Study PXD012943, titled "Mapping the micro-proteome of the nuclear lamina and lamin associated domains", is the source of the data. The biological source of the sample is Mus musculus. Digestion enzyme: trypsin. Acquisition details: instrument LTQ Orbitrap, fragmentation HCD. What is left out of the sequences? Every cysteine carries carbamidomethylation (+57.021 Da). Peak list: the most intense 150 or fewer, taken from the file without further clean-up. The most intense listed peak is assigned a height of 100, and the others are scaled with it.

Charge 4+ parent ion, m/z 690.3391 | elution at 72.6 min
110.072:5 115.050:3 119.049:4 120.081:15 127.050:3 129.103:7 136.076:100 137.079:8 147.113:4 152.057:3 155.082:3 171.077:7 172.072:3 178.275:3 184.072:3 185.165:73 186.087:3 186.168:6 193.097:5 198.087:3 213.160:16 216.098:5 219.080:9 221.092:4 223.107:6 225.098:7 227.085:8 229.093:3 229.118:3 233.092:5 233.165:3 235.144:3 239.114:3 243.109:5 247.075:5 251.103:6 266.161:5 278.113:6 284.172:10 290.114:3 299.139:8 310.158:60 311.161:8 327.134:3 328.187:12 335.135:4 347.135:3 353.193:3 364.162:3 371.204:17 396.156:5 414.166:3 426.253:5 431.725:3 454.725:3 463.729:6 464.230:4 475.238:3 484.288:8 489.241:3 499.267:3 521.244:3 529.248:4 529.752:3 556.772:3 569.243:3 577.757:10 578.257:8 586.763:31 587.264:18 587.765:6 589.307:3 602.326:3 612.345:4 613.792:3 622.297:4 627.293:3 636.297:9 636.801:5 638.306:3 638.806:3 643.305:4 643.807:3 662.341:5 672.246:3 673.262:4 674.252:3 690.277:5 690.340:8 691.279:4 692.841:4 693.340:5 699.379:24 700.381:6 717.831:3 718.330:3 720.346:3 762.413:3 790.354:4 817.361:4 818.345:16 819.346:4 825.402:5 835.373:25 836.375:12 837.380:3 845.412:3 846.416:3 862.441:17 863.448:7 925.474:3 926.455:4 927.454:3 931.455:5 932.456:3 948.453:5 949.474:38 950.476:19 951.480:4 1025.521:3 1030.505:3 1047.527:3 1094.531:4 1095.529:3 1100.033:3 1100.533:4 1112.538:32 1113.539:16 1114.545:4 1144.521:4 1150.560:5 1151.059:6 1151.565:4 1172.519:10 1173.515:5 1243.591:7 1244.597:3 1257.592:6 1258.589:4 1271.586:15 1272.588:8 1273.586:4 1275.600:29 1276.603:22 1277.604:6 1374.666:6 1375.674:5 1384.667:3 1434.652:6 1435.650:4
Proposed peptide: VIDMTGREQK[+226.0776]VYYSYSQISHK
Certainty: highly likely
Also possible: none close
PTMs: biotinylation on K10
Chemical formula: C122H188N32O37S2
Mass error: +0.7 ppm
Bond coverage: 16 of 20
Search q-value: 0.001
Source protein: Tuftelin-interacting protein 11 (Tfip11, Q9ERA6)
Location: 269-289
Neutral mass: 2757.327 Da
Fragment assignments: 110.072 is Imm-H, 129.103 is y1-H2O, 136.076 is Imm-Y, 137.079 is Imm-Y iso1, 147.113 is y1, 185.165 is a2, 186.168 is a2 iso1, 198.087 is internal SQ-H2O, 213.160 is b2, 216.098 is internal SQ, 219.080 is internal DM-CO, 223.107 is internal YS-CO, 225.098 is internal SH, 229.118 is internal ID, 233.092 is internal YS-H2O, 247.075 is internal DM, 251.103 is internal YS, 266.161 is y2-H2O, 284.172 is y2, 299.139 is internal YY-CO, 327.134 is internal YY, 328.187 is b3, 353.193 is y3-H2O, 371.204 is y3, 396.156 is internal YYS-H2O, 414.166 is internal YYS, 431.725 is y7^2, 475.238 is y8^2, 484.288 is y4, 556.772 is y9^2, 612.345 is y5, 638.306 is y10^2, 638.806 is y10^2 iso1, 690.340 is precursor^4, 692.841 is b10^2, 693.340 is b10^2 iso1, 699.379 is y6, 700.381 is y6 iso1, 845.412 is y7-NH3, 846.416 is y7-NH3 iso1, 862.441 is y7, 863.448 is y7 iso1, 931.455 is y8-H2O, 932.456 is y8-H2O iso1, 949.474 is y8, 950.476 is y8 iso1, 951.480 is y8 iso2, 1030.505 is b9, 1094.531 is y9-H2O, 1095.529 is y9-H2O iso1, 1100.033 is y16^2, 1100.533 is y16^2 iso1, 1112.538 is y9, 1113.539 is y9 iso1, 1114.545 is y9 iso2, 1150.560 is y17^2, 1151.059 is y17^2 iso1, 1151.565 is y17^2 iso2, 1257.592 is y10-H2O, 1258.589 is y10-H2O iso1, 1275.600 is y10, 1276.603 is y10 iso1, 1277.604 is y10 iso2, 1374.666 is y11, 1375.674 is y11 iso1, 1384.667 is b10